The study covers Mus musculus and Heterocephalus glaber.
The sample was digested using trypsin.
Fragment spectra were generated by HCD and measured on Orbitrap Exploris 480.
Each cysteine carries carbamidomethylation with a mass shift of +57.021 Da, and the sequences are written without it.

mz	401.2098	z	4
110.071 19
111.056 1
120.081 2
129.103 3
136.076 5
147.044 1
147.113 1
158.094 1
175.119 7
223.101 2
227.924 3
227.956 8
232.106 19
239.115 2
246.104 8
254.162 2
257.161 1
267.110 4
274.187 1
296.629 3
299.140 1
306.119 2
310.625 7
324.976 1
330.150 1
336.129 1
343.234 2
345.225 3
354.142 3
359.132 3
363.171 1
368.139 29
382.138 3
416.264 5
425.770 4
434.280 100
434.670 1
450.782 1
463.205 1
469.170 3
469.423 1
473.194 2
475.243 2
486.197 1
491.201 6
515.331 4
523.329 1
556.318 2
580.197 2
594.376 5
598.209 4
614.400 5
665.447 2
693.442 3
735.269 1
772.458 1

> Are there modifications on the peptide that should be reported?
No modifications to list.

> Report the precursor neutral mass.
1600.810 Da, the result of (m/z minus 1.00728) times 4.

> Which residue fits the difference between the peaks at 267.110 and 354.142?
The step is 87.032; serine (S) has residue mass 87.032 and matches it.

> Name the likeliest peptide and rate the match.
HESHEDPRVVAAVR
Conf.: 0.99

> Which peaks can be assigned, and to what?
110.07: imm H, 158.09: y1-NH3, 175.12: y1, 239.12: a2, 246.10: b4(2+), 254.16: int. PR, 257.16: y2-NH3, 267.11: b2, 274.19: y2, 310.63: b5(2+), 330.15: b8(3+), 336.13: b3-H2O, 345.23: y3, 354.14: b3, 359.13: b6-H2O(2+), 363.17: b9(3+), 368.14: b6(2+), 382.14: int. HED, 416.26: y4, 425.77: y8-NH3(2+), 434.28: y8(2+), 463.21: a4, 469.17: int. SHED, 473.19: b4-H2O, 491.20: b4, 515.33: y5, 556.32: y10(2+), 594.38: int. PRVVAA, 614.40: y6, 735.27: b6